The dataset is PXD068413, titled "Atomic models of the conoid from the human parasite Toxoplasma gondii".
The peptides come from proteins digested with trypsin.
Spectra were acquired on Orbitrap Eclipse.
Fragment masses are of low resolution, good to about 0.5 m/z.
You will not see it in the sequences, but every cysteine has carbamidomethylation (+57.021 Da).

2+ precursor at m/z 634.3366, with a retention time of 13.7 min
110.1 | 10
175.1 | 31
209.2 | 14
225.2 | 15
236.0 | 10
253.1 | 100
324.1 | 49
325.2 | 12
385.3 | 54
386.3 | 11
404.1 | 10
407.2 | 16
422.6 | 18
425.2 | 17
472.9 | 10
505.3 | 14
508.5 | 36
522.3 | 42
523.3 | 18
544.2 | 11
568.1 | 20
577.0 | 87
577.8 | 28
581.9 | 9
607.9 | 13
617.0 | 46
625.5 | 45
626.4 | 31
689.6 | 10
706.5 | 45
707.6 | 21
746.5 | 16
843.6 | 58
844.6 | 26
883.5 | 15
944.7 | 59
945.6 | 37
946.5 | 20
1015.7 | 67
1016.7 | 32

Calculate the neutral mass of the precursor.
1266.659 Da, calculated as (m/z − 1.00728) × 2.

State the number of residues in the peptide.
Length: 11 residues.

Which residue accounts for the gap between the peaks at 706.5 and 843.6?
The gap amounts to 137.1; the matching residue is histidine (H) at residue mass 137.1.

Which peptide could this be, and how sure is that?
DHATHALHPIR (very high)

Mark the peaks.
Imm-H 110.1, y1 175.1, a2 225.2, b2 253.1, b3 324.1, y3 385.3, y3 isotope 386.3, b4-H2O 407.2, y7++ 422.6, b4 425.2, y8++ 472.9, y4-NH3 505.3, y9++ 508.5, y4 522.3, y4 isotope 523.3, b5-H2O 544.2, y10-H2O++ 568.1, y10++ 577.0, p-H2O++ 625.5, y6 706.5, y6 isotope 707.6, b7 746.5, y7 843.6, y7 isotope 844.6, b8 883.5, y8 944.7, y8 isotope 945.6, y9 1015.7, y9 isotope 1016.7

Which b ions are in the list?
b2, b3, b4, b7 and b8.

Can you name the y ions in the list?
y1, y3, y4, y6, y7, y8, y9 and y10.

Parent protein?
B-box zinc finger domain-containing protein (TGME49_299190, A0A125YX97), residues 460 to 470.

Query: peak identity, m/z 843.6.
That peak, m/z 843.6, is y7: the last 7 residues (HALHPIR), charge 1+.